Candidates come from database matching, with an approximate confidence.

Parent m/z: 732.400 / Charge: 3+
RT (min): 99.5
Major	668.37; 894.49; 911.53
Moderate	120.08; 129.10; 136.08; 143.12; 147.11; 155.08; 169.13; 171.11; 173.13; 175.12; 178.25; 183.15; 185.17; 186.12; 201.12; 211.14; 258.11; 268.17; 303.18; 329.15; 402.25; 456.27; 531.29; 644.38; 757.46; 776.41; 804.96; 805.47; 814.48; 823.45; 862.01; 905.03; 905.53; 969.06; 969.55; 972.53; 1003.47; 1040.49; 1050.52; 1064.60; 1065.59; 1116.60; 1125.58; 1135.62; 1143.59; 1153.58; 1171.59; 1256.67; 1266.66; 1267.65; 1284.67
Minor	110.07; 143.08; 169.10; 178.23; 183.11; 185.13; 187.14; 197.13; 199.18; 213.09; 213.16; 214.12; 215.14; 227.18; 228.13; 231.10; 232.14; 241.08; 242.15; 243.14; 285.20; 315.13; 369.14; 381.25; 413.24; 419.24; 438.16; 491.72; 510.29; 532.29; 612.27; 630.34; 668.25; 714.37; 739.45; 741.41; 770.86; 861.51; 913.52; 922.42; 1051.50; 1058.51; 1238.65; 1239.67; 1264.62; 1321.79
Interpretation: EEQSIMRPSLLPGLLEVAGR - very high
Modified residues: none
Explained intensity: 60%
Bond coverage: 17 of 19
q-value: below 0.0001
Neutral mass: 2194.178 Da
Stretches of unproven order: P8-S9
Ions assigned: {"143.12": "int. GL-CO", "155.08": "int. PG", "171.11": "int. GL", "173.13": "int. SI-CO", "175.12": "y1", "183.11": "int. SI-H2O", "183.15": "int. LP-CO", "199.18": "int. LL-CO", "201.12": "int. SI", "211.14": "int. LP", "215.14": "int. LE-CO", "227.18": "int. LL", "228.13": "int. VAG", "231.10": "a2", "232.14": "y2", "241.08": "b2-H2O", "243.14": "int. LE", "258.11": "int. EQ", "268.17": "int. LPG", "303.18": "y3", "369.14": "b3-H2O", "381.25": "int. LLPG", "402.25": "y4", "413.24": "int. GLLE", "456.27": "y9²⁺", "510.29": "int. PGLLE", "531.29": "y5", "644.38": "y6", "739.45": "y14²⁺", "757.46": "y7", "776.41": "b14²⁺", "804.96": "y15²⁺", "814.48": "y8", "861.51": "y16²⁺", "862.01": "y16²⁺ iso1", "894.49": "y9-NH3", "905.03": "y17²⁺", "905.53": "y17²⁺ iso1", "911.53": "y9", "969.06": "y18²⁺", "1040.49": "b9-H2O", "1058.51": "b9", "1143.59": "a10", "1153.58": "b10-H2O", "1171.59": "b10", "1256.67": "a11", "1266.66": "b11-H2O", "1267.65": "b11-NH3", "1284.67": "b11", "1321.79": "y13"}

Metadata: Sample organism: Moorella thermoacetica ATCC 39073. Proteomics of the Moorella thermoacetica-CdS photosynthetic biohybrid system, aiming to clarify electron transport, CO2 fixation and energy production. Recorded for this sample: strain: ATCC 39073. Proteins were cut into peptides with trypsin. For these measurements the instrument was Orbitrap Fusion Lumos and fragmentation was done by HCD.